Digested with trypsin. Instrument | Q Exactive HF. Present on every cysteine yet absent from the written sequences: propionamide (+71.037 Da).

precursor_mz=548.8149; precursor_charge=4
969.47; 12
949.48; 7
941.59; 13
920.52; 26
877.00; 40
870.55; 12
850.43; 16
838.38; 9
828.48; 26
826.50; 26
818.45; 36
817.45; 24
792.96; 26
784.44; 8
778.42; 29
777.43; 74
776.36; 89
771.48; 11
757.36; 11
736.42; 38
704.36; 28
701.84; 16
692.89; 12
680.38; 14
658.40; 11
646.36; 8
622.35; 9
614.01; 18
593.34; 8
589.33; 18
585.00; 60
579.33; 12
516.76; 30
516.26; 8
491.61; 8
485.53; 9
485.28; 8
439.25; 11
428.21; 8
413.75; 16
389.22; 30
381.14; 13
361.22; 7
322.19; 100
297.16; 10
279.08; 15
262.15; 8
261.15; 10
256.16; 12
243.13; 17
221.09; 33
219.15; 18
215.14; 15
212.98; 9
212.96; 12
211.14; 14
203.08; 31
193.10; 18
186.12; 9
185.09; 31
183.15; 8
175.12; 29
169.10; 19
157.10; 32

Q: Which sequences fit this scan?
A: {"AALPSPALSAEDKAVLQNLKR": "99%"}

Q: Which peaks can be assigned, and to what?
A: 175.12 [y1], 256.16 [b3], 585.00 [y16^3], 614.01 [y17^3], 646.36 [y18^3], 658.40 [y5], 692.89 [y12^2], 736.42 [y13^2], 771.48 [y6], 784.44 [y14-17^2], 792.96 [y14^2], 828.48 [y15^2], 870.55 [y7], 877.00 [y16^2], 920.52 [y17^2], 941.59 [y8]

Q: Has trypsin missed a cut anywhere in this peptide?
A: Missed after K13 and K20; count 2.